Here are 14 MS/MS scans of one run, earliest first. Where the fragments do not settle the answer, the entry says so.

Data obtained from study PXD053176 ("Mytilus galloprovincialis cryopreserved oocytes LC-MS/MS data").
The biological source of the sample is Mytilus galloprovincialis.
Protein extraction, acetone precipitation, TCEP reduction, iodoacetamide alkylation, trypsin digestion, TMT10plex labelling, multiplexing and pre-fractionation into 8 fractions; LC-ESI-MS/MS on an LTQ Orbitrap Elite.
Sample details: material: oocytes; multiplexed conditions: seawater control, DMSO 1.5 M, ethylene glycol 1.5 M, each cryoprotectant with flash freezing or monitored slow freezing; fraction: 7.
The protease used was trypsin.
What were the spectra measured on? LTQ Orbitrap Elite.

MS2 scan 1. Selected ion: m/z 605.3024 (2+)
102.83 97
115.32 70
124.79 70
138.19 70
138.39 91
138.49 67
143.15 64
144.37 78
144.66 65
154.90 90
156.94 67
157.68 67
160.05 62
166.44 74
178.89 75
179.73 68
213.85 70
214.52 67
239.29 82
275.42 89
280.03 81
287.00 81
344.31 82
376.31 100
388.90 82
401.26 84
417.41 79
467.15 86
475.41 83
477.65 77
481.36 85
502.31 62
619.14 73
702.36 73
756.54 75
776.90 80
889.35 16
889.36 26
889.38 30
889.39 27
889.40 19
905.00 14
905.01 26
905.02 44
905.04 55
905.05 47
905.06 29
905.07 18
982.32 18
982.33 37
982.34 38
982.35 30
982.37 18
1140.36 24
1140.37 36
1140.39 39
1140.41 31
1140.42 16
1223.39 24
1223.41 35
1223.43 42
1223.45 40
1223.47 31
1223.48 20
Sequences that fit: no reliable match

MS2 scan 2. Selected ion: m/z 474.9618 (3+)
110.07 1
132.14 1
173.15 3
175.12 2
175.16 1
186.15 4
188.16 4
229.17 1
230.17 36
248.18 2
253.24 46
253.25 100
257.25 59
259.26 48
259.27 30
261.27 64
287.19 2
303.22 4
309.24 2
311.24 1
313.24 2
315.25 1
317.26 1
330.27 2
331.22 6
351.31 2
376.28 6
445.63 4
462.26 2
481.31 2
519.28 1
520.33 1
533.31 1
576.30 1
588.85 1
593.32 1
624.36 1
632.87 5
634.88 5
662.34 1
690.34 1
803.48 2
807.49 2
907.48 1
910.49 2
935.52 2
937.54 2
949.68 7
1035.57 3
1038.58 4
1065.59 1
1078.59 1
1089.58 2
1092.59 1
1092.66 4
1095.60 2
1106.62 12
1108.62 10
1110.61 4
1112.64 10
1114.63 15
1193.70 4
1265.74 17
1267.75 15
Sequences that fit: {"[+229.1629]-TMGGNK[+229.1629]K[+229.1629]": 0.85, "another sequence or form": 0.15}
Ions assigned:
230.17  whole tag
303.22  a1
331.22  b1
376.28  y1
462.26  b2
481.31  y5^2+
519.28  b3
576.30  b4
662.34  a5
690.34  b5
1092.66  y6

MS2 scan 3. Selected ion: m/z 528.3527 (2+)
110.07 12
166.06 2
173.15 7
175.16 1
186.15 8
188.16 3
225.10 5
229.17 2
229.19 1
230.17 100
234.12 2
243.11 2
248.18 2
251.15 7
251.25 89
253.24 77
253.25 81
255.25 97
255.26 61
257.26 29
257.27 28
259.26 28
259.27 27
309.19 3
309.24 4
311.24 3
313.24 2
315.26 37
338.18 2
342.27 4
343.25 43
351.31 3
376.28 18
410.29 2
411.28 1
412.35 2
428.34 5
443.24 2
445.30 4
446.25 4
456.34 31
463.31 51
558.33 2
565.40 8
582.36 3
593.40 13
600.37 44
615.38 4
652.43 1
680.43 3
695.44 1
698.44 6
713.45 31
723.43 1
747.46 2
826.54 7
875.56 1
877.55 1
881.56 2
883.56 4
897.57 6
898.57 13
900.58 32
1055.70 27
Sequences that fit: unassigned

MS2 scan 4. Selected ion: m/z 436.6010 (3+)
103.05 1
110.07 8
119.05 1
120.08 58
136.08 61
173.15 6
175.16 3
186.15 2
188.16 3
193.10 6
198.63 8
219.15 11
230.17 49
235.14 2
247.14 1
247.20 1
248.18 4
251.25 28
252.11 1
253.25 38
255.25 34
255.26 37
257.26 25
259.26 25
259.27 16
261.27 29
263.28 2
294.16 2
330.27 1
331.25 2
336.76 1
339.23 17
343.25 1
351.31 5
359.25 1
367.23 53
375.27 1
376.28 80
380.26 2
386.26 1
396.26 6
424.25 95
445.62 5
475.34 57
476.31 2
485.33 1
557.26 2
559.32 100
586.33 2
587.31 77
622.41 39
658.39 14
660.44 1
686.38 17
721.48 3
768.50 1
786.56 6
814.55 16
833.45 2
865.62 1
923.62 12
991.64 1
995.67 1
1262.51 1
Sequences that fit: {"[+229.1629]-HGYVFVK[+229.1629]": 0.90}
Ions assigned:
110.07  Imm-H
120.08  Imm-F
136.08  Imm-Y
219.15  int VF-CO
230.17  whole tag
247.14  int VF
294.16  b3^2+
339.23  a1
359.25  y1-NH3
367.23  b1
376.28  y1
396.26  a2
424.25  b2
475.34  y2
559.32  a3
587.31  b3
622.41  y3
658.39  a4
686.38  b4
721.48  y4
833.45  b5

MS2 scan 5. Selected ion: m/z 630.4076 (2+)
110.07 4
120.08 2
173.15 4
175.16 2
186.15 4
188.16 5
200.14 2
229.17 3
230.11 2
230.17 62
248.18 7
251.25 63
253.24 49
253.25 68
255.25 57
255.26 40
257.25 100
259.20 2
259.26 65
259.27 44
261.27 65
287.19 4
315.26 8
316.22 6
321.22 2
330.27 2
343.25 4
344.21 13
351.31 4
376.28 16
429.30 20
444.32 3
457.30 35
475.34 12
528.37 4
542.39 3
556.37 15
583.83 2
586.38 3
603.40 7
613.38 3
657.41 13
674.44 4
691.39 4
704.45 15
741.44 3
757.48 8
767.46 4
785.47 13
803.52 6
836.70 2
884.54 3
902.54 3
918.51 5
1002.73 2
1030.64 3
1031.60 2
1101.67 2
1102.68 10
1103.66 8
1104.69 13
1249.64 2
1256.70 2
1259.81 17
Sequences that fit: {"[+229.1629]-GGIVTQVK[+229.1629]": 0.95}
Ions assigned:
230.17  whole tag
259.20  a1
287.19  b1
316.22  a2
344.21  b2
376.28  y1
429.30  a3
457.30  b3
475.34  y2
528.37  a4
556.37  b4
586.38  y3-NH3
603.40  y3
657.41  b5
704.45  y4
757.48  a6
767.46  b6-H2O
785.47  b6
803.52  y5
884.54  b7
1259.81  precursor

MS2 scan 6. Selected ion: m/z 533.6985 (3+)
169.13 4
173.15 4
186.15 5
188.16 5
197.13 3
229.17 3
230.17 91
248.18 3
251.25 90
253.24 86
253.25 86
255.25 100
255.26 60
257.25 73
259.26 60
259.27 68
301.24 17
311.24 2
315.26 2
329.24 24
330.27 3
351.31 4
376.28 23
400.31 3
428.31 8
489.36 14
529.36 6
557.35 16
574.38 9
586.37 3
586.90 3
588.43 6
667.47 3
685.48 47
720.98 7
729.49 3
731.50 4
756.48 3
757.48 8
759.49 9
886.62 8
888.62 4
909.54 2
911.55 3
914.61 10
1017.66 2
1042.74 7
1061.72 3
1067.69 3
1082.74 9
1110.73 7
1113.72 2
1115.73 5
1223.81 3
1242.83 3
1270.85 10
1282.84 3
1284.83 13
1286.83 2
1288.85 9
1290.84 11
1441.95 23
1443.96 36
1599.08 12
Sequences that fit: {"[+229.1629]-VVEK[+229.1629]PVIK[+229.1629]": 0.98}
Ions assigned:
230.17  whole tag
301.24  a1
329.24  b1
376.28  y1
400.31  a2
428.31  b2
489.36  y2
529.36  a3
557.35  b3
588.43  y3
667.47  y4-H2O
685.48  y4
914.61  b4
1042.74  y5
1082.74  a6
1110.73  b6
1223.81  b7
1270.85  y7
1599.08  precursor

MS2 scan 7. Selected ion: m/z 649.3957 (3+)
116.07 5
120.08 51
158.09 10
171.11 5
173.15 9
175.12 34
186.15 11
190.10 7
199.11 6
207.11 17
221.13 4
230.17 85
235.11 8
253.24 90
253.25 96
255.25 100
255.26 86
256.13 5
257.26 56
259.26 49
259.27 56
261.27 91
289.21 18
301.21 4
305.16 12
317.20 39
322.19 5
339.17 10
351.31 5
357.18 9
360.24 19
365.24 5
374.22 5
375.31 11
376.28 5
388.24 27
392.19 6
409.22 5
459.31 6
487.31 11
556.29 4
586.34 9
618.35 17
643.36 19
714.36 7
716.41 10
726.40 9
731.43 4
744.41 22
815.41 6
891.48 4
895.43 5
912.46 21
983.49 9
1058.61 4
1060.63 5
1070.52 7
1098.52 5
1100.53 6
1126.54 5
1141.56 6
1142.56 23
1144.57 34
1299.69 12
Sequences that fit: {"[+229.1629]-SGLMIPEK[+229.1629]AQGK[+229.1629]": 0.55, "another sequence or form": 0.45}
Ions assigned:
230.17  whole tag
289.21  a1
317.20  b1
374.22  b2
376.28  y1
459.31  a3
487.31  b3
618.35  b4
731.43  b5
Looks chimeric with: [+229.1629]-SAPTGTFSFR, charge 2, m/z 650.35; its peaks: y1 175.12, y2 322.19, b2 388.24, y3 409.22, y4 556.29, b4 586.34, b5 643.36, y6 714.36, b6 744.41, y7 815.41, b7 891.48, y8 912.46, y9 983.49

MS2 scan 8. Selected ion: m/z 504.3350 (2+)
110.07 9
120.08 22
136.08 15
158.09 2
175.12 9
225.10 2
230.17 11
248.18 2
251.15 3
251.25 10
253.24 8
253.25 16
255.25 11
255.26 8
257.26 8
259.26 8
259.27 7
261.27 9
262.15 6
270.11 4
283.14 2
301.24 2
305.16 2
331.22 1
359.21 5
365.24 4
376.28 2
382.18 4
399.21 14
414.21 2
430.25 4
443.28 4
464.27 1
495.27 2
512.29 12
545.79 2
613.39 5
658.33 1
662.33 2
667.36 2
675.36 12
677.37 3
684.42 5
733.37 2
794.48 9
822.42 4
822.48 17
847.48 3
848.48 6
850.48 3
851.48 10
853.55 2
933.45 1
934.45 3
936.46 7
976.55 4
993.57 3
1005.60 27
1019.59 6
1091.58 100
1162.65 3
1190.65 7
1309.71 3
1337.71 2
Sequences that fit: none found

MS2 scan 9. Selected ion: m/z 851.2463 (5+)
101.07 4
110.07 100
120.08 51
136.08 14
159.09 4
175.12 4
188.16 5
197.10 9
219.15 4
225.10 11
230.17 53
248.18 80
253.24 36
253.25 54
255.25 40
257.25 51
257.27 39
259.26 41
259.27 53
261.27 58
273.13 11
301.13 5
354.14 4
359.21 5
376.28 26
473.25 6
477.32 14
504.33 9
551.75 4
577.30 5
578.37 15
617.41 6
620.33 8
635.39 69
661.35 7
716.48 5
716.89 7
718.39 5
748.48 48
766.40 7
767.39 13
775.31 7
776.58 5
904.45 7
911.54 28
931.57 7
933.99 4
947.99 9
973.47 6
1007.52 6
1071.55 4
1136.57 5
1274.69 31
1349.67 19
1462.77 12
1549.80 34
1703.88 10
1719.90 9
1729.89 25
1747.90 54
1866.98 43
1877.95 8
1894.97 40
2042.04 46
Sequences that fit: unidentified

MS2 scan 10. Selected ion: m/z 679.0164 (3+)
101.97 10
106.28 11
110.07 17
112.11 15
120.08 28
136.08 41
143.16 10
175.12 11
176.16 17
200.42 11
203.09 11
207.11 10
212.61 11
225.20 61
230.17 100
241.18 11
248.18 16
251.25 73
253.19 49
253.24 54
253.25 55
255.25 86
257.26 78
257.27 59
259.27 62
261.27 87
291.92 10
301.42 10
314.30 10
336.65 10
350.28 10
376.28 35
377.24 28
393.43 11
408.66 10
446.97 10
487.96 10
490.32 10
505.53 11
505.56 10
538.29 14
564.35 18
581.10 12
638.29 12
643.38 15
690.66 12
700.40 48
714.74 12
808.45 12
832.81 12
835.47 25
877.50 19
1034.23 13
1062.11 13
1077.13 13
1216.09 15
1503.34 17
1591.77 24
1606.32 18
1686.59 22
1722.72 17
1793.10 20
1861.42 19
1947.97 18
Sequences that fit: none found

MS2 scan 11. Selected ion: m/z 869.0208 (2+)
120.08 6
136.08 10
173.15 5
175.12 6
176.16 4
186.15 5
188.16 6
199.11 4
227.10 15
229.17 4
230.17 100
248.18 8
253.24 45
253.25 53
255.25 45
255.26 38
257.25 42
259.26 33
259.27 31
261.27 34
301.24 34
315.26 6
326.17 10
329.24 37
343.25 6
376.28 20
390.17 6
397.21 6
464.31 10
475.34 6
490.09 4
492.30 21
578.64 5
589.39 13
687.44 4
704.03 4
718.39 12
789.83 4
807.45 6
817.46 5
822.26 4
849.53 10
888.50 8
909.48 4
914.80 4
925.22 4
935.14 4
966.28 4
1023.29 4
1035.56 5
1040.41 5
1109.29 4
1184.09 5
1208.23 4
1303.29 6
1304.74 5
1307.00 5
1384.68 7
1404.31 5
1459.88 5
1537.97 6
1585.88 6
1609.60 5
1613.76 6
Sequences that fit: {"[+229.1629]-VYPEVAFLNVK[+229.1629]": 0.99}
Ions assigned:
120.08  Imm-F
136.08  Imm-Y
230.17  whole tag
301.24  a1
326.17  int PEV
329.24  b1
376.28  y1
390.17  int YPE
397.21  int PEVA
464.31  a2
475.34  y2
492.30  b2
589.39  y3
718.39  b4
817.46  b5
849.53  y5
888.50  b6
1035.56  b7

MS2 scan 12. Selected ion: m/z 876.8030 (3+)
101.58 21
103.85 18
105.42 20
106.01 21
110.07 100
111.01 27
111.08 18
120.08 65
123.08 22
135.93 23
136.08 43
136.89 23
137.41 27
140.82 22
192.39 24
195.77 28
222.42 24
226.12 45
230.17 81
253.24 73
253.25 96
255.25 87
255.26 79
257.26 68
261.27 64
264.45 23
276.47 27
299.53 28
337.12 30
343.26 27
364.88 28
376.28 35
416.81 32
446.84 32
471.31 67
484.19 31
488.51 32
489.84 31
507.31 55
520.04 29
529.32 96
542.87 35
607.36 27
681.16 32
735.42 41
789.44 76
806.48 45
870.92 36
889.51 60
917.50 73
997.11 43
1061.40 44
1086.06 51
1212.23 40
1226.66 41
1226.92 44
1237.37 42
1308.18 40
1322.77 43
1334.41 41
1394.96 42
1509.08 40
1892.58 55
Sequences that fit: {"[+229.1629]-LQFGNQPQVYNDFLDIMK[+229.1629]": 0.80, "another sequence or form": 0.20}
Ions assigned:
120.08  Imm-F
136.08  Imm-Y
230.17  whole tag
343.26  b1
376.28  y1
471.31  b2
507.31  y2
735.42  y4
789.44  b5
889.51  a6
917.50  b6

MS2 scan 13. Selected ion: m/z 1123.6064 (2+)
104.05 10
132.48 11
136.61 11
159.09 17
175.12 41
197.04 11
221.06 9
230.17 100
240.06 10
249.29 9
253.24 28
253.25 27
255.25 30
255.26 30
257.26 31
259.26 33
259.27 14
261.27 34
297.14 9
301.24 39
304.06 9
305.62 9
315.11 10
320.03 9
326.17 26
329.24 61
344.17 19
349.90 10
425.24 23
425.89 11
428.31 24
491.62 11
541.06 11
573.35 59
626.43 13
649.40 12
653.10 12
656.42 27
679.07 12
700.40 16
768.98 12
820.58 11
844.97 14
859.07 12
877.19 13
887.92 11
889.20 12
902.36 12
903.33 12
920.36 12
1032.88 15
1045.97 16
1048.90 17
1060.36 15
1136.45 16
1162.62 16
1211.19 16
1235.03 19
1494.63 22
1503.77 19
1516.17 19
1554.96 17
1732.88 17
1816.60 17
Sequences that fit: {"[+229.1629]-VVLDTSSSGSWPIDVLWR": 0.80, "another sequence or form": 0.20}
Ions assigned:
159.09  Imm-W
175.12  y1
230.17  whole tag
301.24  a1
326.17  int PID
329.24  b1
344.17  y2-NH3
425.24  int PIDV
428.31  b2
573.35  y4
656.42  b4
1162.62  b10

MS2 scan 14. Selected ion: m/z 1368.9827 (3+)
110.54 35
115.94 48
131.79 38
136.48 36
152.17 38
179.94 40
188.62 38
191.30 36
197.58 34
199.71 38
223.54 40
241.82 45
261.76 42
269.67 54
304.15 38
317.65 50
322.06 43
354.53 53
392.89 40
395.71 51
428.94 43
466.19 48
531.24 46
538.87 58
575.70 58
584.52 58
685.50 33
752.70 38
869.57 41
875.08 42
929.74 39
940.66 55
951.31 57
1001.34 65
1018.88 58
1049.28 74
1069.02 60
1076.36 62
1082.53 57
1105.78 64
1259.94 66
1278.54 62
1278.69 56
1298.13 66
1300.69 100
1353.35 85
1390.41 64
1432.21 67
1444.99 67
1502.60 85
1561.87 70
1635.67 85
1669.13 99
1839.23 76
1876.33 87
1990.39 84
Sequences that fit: unidentified